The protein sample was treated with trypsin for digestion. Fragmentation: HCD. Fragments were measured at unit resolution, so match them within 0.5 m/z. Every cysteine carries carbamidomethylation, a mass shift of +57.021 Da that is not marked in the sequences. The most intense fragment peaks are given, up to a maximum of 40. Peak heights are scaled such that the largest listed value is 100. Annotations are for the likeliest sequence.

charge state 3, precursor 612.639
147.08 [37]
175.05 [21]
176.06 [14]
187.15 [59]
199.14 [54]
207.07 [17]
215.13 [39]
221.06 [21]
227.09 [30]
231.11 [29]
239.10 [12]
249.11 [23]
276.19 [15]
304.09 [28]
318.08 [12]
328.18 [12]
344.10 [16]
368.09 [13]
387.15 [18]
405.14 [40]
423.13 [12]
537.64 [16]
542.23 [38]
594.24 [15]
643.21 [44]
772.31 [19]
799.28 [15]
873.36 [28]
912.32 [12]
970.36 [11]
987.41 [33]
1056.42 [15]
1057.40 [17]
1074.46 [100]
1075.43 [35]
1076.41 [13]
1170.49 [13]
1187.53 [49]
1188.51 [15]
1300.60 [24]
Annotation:
147.08 → y(1) +K
276.19 → y(2) +E
405.14 → y(3) +E
542.23 → y(4) +H
643.21 → y(5) +T
772.31 → y(6) +E
873.36 → y(7) +T
987.41 → y(8) +N
1074.46 → y(9) +S
537.64 → y(9)++
1187.53 → y(10) +L
594.24 → y(10)++
1300.60 → y(11) +L
175.05 → b(2) +SS
423.13 → b(4) +FT
970.36 → y(8)-NH3
1056.42 → y(9)-H2O
1057.40 → y(9)-NH3
1170.49 → y(10)-NH3
304.09 → b(3)-H2O
387.15 → y(3)-H2O or y(6)++
1075.43 → y(9) isotope
1188.51 → y(10) isotope
Possible sequences:
1. SSFTILLSNTETHEEK | confident, 99%
Modifications: none
Backbone bonds with an ion: 13 of 15
Measured neutral mass: 1834.895 Da